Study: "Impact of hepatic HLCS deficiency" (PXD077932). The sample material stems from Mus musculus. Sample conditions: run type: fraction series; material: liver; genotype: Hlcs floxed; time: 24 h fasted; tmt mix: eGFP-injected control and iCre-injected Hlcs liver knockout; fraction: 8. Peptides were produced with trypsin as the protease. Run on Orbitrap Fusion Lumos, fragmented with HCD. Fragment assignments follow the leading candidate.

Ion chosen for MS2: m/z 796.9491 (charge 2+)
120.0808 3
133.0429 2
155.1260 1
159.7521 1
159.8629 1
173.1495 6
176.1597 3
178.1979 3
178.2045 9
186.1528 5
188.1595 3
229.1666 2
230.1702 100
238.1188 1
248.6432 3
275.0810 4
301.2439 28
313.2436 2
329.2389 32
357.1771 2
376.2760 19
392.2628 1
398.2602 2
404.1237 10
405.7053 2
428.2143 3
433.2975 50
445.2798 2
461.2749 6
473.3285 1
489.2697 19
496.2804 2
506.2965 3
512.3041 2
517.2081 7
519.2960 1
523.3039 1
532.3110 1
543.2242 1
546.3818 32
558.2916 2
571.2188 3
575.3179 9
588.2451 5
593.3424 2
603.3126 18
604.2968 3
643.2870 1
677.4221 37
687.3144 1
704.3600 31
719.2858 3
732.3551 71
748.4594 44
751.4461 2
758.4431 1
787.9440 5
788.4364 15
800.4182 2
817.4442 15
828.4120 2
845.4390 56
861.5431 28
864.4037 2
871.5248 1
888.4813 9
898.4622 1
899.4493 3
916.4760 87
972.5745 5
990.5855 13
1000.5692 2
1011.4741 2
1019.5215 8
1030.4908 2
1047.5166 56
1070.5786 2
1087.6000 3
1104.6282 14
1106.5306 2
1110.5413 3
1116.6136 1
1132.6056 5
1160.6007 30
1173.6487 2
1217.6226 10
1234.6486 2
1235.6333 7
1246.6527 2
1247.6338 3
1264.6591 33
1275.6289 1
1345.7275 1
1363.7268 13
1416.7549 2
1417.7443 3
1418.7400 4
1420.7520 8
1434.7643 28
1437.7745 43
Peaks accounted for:
376.2760,y1+
433.2975,y2+
546.3818,y3+
677.4221,y4+
748.4594,y5+
861.5431,y6+
990.5855,y7+
1104.6282,y8+
1264.6591,y9+
329.2389,b1+
489.2697,b2+
603.3126,b3+
732.3551,b4+
845.4390,b5+
916.4760,b6+
1047.5166,b7+
1160.6007,b8+
1217.6226,b9+
972.5745,y7-H2O+
1087.6000,y8-NH3+
1246.6527,y9-H2O+
1247.6338,y9-NH3+
828.4120,b5-NH3+
898.4622,b6-H2O+
899.4493,b6-NH3+
1030.4908,b7-NH3+
301.2439,a1+
461.2749,a2+
575.3179,a3+
704.3600,a4+
817.4442,a5+
888.4813,a6+
1019.5215,a7+
1132.6056,a8+
787.9440,p-H2O++
788.4364,p-NH3++
275.0810,int(C(+57.02)N)
357.1771,int(NEL)
404.1237,int(C(+57.02)NE)
428.2143,int(NELA)
517.2081,int(C(+57.02)NEL)
133.0429,imm C(cam)
230.1702,intact tag
Match: (+229.16)-VC(+57.02)NELAMLGK(+229.16) (0.99)
Modified residues: a TMT 6/10/11-plex tag on the N-terminus, carbamidomethylation on C2 and a TMT 6/10/11-plex tag on K10
Matched intensity: 81%
Source protein: Vitamin D-binding protein (Gc, P21614)